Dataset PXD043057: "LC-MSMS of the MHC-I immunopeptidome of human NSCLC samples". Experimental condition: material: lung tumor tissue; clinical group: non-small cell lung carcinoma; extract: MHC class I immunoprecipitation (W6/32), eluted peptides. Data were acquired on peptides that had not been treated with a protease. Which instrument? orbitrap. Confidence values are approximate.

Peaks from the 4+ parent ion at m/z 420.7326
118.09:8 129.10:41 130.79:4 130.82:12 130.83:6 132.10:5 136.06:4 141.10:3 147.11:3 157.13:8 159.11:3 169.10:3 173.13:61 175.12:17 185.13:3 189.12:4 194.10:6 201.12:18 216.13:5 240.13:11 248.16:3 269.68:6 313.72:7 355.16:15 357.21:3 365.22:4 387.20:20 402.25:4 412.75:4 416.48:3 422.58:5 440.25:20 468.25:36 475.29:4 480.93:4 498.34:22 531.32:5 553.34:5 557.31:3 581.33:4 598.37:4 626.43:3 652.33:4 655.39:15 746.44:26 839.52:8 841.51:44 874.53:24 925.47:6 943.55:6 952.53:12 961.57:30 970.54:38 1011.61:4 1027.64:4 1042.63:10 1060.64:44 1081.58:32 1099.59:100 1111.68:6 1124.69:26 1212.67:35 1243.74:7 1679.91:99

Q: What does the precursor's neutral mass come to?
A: First m/z − 1.00728, then × 4: 1678.901 Da.

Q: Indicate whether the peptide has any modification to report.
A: Affirmative: cyclisation to pyroglutamate on the N-terminus.

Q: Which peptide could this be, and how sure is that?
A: (pyro)-QKDILEEKRAVPDR
How sure: 0.99
Alternatives: none in contention

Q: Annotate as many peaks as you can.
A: y1 (175.12); y3 (387.20); y3 2+ (194.10); y5 (557.31); y6 2+ (357.21); y7 (841.51); y8 (970.54); y9 (1099.59); y10 (1212.67); y12 3+ (480.93); b2 (240.13); b3 (355.16); b4 (468.25); b5 (581.33); y8-H2O (952.53); y9-H2O (1081.58); a4 (440.25); a5 (553.34); parent-NH3 4+ (416.48); parent (1679.91)
Likely interfering peptide: SLVSKGTLVQTK, 3+, precursor 420.92. Ions: y1 (147.11); b2 (201.12); y2 (248.16); y4 (475.29); y7 (746.44); y8 (874.53); y9 (961.57); y10 (1060.64)